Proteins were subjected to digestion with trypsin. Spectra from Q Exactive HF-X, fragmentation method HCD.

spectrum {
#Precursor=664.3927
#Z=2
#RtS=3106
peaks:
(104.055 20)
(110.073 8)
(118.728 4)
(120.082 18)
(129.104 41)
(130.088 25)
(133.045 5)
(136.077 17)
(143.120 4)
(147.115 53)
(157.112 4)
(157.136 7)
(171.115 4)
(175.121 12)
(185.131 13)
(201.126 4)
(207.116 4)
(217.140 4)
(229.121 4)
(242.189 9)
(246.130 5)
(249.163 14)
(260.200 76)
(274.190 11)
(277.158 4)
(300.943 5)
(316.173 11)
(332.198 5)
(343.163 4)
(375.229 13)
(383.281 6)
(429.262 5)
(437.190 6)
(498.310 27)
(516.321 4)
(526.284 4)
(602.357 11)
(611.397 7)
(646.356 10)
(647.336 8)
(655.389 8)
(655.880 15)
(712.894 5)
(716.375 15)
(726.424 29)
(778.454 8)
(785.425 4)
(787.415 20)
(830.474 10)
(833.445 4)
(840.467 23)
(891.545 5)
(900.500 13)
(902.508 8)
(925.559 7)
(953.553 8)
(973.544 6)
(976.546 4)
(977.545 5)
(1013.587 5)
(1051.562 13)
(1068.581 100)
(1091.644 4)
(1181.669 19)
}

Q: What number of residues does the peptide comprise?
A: 11 residues in total.

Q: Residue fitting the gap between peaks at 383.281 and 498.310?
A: Here the gap is 115.029, a match for aspartate (D) with its residue mass of 115.027.

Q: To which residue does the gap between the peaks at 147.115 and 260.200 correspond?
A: The gap comes to 113.085. The residue that fits is leucine or isoleucine (L/I), residue mass 113.084.

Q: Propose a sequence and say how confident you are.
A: RILDLDNLDLK (prob. 99%)

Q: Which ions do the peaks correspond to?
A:
y1-H2O+: 129.104
y1-NH3+: 130.088
y1+: 147.115
internal LD-CO: 201.126
internal LD: 229.121
y2-H2O+: 242.189
y2+: 260.200
internal LDN: 343.163
y3+: 375.229
b3+: 383.281
b4+: 498.310
b9-NH3++: 526.284
y5+: 602.357
b5+: 611.397
precursor-H2O++: 655.389
precursor-NH3++: 655.880
b6+: 726.424
y7+: 830.474
b7+: 840.467
a8+: 925.559
b8+: 953.553
b9-NH3+: 1051.562
b9+: 1068.581
b10+: 1181.669
Apparently also in the isolation window: LAMLLAGQENIR, 2+, precursor 664.88. Ions: y1+ 175.121, b2+ 185.131, b3+ 316.173, b4+ 429.262, y6+ 716.375, y7+ 787.415, y8+ 900.500, y9+ 1013.587